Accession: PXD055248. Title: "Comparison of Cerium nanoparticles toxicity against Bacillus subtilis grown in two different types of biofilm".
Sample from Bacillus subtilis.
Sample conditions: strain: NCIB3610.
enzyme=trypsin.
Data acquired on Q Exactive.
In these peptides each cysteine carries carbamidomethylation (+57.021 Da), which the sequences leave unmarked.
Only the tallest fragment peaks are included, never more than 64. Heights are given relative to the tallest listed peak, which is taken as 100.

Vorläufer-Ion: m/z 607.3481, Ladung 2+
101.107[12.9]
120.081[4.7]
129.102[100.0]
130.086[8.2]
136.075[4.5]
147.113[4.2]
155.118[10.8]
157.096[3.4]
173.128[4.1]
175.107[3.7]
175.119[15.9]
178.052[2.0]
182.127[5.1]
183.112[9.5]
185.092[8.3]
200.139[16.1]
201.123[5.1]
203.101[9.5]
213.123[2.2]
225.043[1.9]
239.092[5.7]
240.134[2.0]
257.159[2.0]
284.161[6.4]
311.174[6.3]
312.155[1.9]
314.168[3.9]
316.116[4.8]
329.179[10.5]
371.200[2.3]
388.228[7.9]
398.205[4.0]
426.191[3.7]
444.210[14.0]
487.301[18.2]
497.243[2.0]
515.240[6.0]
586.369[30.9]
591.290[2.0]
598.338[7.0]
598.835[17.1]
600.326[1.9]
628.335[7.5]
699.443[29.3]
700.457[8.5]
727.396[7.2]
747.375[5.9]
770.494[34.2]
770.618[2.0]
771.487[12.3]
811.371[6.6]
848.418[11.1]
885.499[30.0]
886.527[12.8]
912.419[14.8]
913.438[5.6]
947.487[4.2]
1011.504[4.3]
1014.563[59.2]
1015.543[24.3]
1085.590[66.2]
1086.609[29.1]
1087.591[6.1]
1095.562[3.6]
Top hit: KAEDALVVNVR
Estimated confidence: very strong, 99%
Alternatives: none close
Cleavages seen: 9 of 10
Taxon: Bacillus subtilis
Order taken from the database: N9-V10
Assignments: 101.107 -> a1, 175.119 -> y1, 182.127 -> b2-H2O, 183.112 -> b2-NH3, 200.139 -> b2, 257.159 -> y2-NH3, 311.174 -> b3-H2O, 312.155 -> b3-NH3, 316.116 -> internal AED, 329.179 -> b3, 371.200 -> y3-NH3, 388.228 -> y3, 426.191 -> b4-H2O, 444.210 -> b4, 487.301 -> y4, 497.243 -> b5-H2O, 515.240 -> b5, 586.369 -> y5, 598.338 -> precursor-H2O²⁺, 598.835 -> precursor-NH3²⁺, 628.335 -> b6, 699.443 -> y6, 727.396 -> b7, 770.494 -> y7, 885.499 -> y8, 1014.563 -> y9, 1085.590 -> y10